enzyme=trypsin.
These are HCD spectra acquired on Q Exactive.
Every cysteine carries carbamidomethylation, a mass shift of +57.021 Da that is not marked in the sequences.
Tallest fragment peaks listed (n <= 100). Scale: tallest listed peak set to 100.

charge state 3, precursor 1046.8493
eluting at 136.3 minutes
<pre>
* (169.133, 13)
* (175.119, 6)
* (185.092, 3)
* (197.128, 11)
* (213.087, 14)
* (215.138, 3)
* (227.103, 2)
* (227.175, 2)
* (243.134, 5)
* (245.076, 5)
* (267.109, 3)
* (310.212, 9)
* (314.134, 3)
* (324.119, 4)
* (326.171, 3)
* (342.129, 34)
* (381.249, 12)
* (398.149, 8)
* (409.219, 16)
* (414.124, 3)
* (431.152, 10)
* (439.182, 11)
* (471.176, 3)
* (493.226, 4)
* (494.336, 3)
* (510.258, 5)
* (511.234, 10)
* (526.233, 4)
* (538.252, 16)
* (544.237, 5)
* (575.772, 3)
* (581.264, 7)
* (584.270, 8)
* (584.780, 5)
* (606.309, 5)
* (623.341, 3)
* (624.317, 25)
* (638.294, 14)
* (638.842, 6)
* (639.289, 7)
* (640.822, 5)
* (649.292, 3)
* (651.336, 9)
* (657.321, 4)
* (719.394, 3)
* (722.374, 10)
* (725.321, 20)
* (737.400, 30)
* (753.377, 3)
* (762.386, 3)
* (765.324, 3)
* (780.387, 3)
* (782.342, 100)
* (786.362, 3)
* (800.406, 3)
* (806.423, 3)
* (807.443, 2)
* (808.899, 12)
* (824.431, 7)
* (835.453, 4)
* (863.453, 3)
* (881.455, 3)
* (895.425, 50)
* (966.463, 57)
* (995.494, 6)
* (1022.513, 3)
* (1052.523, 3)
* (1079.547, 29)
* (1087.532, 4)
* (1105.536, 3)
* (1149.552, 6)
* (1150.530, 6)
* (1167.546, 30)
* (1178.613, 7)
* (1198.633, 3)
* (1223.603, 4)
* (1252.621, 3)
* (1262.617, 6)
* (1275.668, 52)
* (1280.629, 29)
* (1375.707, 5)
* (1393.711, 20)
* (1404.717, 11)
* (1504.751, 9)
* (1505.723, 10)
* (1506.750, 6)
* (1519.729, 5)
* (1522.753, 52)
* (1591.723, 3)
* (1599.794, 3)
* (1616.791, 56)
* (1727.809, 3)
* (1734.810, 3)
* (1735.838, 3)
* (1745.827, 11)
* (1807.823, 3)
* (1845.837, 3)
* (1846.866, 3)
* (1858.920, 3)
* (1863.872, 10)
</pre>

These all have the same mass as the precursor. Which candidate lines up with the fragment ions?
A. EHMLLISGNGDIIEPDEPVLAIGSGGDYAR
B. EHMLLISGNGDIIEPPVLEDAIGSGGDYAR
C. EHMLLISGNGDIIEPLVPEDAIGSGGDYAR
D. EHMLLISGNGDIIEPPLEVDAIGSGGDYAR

Answer A: EHMLLISGNGDIIEPDEPVLAIGSGGDYAR. Ion matches (b and y): 32 for A, 28 for B, 28 for C and 28 for D.

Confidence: confident, 99%
Fragment assignments:
169.133 internal PV-CO
175.119 y1+
185.092 internal PD-CO
197.128 internal PV
213.087 internal PD
215.138 internal IE-CO
227.103 internal EP
227.175 internal LL
243.134 internal IE
245.076 internal DE
267.109 b2+
310.212 internal PVL
324.119 internal EPD-H2O
326.171 internal EPV
342.129 internal EPD
381.249 internal PVLA
398.149 b3+
409.219 y3+
439.182 internal PDEP
493.226 b4-H2O+
494.336 internal PVLAI
511.234 b4+
538.252 internal PDEPV
581.264 y5+
606.309 b5-H2O+
624.317 b5+
638.294 y6+
640.822 b12++
651.336 internal PDEPVL
719.394 b6-H2O+
725.321 y7+
737.400 b6+
782.342 y8+
806.423 b7-H2O+
808.899 y16++
824.431 b7+
881.455 b8+
895.425 y9+
966.463 y10+
995.494 b9+
1052.523 b10+
1079.547 y11+
1167.546 b11+
1178.613 y12+
1262.617 b12-H2O+
1275.668 y13+
1280.629 b12+
1375.707 b13-H2O+
1393.711 b13+
1404.717 y14+
1504.751 b14-H2O+
1505.723 b14-NH3+
1519.729 y15+
1522.753 b14+
1616.791 y16+
1727.809 y17-H2O+
1745.827 y17+
1846.866 b17-NH3+
1858.920 y18+
1863.872 b17+